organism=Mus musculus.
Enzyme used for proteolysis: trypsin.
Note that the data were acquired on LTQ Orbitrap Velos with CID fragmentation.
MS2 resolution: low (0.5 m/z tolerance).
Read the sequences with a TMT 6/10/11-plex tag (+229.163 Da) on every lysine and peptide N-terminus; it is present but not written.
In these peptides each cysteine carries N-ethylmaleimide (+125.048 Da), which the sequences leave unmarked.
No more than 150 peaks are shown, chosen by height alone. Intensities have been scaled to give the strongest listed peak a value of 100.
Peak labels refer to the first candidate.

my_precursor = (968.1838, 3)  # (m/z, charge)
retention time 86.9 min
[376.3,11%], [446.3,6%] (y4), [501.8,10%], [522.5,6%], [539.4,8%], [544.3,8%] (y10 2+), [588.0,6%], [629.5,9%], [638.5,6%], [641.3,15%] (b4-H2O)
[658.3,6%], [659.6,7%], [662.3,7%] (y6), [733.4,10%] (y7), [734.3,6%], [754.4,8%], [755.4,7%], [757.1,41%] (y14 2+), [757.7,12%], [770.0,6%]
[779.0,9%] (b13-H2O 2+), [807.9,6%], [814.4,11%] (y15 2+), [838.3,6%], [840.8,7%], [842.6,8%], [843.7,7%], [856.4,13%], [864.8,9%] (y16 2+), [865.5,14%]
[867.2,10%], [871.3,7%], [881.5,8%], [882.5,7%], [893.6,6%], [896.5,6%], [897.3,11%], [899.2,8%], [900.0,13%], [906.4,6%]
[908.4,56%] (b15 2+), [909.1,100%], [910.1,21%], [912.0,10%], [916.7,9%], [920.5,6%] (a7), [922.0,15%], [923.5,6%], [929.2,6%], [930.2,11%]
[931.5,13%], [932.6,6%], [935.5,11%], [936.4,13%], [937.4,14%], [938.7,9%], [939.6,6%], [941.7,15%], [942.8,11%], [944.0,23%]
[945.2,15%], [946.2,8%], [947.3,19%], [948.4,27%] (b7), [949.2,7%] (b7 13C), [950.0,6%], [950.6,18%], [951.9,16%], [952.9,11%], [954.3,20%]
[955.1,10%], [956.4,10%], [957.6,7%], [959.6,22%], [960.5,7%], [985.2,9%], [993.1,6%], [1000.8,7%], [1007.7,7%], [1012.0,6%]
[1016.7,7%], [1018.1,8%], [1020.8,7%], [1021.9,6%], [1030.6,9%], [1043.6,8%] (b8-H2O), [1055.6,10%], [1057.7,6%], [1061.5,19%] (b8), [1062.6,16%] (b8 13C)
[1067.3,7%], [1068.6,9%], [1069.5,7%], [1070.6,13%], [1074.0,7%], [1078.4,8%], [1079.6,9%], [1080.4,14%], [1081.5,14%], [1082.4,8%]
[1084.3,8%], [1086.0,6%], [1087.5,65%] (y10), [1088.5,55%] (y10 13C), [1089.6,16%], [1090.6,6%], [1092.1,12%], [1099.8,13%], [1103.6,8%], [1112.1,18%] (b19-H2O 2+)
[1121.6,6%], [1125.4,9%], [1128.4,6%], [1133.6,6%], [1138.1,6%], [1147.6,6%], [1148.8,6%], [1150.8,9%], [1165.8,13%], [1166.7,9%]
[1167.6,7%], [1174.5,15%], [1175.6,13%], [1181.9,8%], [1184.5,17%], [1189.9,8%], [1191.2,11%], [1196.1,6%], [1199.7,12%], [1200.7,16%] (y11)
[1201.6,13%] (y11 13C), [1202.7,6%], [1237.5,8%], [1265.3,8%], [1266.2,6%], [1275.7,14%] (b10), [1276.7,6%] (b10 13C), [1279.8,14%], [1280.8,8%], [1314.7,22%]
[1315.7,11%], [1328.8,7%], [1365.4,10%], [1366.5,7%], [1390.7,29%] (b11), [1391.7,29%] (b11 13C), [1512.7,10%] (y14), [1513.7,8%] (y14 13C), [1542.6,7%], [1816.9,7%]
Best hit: QLSTTTSILTDPSQLPEQASEAVTR
Confidence: probable, 90%
Modifications: only the fixed ones | Molecular formula: C120[13C]4H209N32[15N]O46 | Monoisotopic mass: 2901.5134 Da | Precursor mass error: +5.6 ppm | Cleavages seen: 10 of 24 | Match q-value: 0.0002 | Protein match: MLX-interacting protein (Mlxip, Q2VPU4) | Location: 885-909 | Taxon: Mus musculus